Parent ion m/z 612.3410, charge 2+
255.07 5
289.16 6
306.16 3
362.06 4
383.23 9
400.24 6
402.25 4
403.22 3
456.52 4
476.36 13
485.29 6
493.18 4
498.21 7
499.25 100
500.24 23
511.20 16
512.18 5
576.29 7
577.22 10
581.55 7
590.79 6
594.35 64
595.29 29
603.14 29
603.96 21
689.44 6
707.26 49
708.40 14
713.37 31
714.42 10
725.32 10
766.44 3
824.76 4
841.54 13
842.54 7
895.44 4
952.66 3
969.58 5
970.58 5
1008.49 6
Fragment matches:
289.16,y3
402.25,y4
499.25,y5
713.37,y7
841.54,y8
969.58,y9
485.29,y9 2+
255.07,b2
383.23,b3
511.20,b4
725.32,b6
476.36,y9-H2O 2+
493.18,b4-H2O
707.26,b6-H2O
594.35,b5-H2O or y6-H2O
603.14,parent-H2O 2+
500.24,y5 iso1
512.18,b4 iso1
708.40,b6-H2O iso1
714.42,y7 iso1
842.54,y8 iso1
Putative peptide: [+26.0157]-LDQQTLPLGGR
Match confidence: very likely, 85%
Other contenders: -
PTMs: an acetaldehyde adduct on the N-terminus
Monoisotopic mass: 1222.6670 Da
Precursor mass error: +0.4 ppm
Bond coverage: 6 of 10
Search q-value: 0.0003
Protein's organism: Homo sapiens

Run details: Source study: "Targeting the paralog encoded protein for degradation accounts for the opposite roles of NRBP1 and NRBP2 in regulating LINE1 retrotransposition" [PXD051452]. The sample originates from Homo sapiens. Sample conditions: strain: MCF-7; material: cells; extract: immunoprecipitate, in-gel trypsin digest. The digest was prepared with trypsin. Fragment tolerance: 0.5 m/z.